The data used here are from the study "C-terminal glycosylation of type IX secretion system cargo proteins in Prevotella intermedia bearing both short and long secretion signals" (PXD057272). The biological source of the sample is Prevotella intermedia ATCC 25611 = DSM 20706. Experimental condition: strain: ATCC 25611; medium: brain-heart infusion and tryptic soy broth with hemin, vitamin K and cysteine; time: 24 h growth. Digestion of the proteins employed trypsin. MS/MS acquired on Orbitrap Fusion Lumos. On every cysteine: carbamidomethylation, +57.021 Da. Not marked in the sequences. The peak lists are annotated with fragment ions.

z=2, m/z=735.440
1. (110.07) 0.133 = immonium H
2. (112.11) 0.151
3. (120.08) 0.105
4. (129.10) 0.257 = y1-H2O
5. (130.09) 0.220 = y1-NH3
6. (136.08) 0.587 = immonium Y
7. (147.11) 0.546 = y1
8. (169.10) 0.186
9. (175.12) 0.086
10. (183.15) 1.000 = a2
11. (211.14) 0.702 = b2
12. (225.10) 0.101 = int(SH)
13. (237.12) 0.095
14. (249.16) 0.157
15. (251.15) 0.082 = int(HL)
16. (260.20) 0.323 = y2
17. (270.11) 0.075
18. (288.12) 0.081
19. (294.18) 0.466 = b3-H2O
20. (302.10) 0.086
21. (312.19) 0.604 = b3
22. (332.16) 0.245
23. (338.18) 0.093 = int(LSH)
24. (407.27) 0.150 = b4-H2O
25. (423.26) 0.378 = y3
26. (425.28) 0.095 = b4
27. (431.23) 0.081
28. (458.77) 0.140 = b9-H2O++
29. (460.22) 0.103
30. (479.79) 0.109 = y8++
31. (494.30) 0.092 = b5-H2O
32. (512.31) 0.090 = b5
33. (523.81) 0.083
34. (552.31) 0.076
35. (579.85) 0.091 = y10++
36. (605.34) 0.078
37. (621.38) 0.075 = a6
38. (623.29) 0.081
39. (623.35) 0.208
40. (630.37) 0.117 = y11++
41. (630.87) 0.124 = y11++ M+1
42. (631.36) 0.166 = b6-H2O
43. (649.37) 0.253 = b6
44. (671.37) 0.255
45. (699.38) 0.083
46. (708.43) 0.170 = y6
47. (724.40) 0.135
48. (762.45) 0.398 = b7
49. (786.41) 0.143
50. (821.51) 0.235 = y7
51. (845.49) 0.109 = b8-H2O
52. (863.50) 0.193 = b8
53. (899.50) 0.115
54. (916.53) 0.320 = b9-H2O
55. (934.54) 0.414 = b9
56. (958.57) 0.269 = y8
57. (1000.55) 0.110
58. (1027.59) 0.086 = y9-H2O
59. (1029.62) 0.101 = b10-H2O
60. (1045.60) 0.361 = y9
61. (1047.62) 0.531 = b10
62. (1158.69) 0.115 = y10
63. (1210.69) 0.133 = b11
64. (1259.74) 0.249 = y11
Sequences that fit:
1) (+26)-ALTLSHLTAIYIK | 85%
Mods: an acetaldehyde adduct on the N-terminus; Calculated monoisotopic mass: 1468.8654 Da; Intensity explained: 79%; Bond coverage: 11 of 12; Observed mass: 1468.865 Da